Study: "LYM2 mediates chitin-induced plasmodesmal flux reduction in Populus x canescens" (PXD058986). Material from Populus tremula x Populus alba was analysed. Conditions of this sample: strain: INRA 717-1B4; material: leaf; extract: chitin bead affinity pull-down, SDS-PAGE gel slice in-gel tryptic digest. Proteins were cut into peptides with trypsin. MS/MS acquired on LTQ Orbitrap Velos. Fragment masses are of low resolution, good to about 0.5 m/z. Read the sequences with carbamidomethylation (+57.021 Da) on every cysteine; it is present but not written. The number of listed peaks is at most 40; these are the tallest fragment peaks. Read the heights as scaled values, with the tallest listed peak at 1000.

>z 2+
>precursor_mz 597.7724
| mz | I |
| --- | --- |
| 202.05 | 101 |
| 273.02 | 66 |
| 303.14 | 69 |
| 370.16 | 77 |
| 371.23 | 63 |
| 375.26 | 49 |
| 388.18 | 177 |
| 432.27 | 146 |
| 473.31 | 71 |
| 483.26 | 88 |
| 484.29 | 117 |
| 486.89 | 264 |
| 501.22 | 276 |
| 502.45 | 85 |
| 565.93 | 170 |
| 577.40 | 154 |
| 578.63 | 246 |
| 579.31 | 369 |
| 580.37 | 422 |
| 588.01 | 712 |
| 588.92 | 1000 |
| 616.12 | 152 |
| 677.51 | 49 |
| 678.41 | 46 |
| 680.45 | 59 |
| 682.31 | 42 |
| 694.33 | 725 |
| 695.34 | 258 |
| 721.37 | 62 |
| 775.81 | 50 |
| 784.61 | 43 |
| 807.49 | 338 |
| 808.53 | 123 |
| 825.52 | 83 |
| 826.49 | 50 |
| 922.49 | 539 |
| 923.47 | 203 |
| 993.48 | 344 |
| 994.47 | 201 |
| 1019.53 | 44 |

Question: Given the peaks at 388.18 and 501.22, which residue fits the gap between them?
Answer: Difference 113.04, in line with leucine or isoleucine (L/I) (residue mass 113.08).

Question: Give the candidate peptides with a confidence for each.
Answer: NSADIDFEQR
Probability: 99%

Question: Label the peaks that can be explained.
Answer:
mz,ion
588.92,prec-H2O(2+)
694.33,y5
922.49,y7
579.31,y4
993.48,y8
807.49,y6
501.22,b5
695.34,y5 M+1
923.47,y7 M+1
994.47,y8 M+1
388.18,b4
432.27,y3
808.53,y6 M+1
484.29,b5-NH3
202.05,b2
483.26,b5-H2O
370.16,b4-H2O
473.31,a5
303.14,y2
273.02,b3

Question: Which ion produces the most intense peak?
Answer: You are looking at prec-H2O(2+) at m/z 588.92, which corresponds to the whole peptide after loss of water.

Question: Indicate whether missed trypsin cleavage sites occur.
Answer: Missed sites: 0.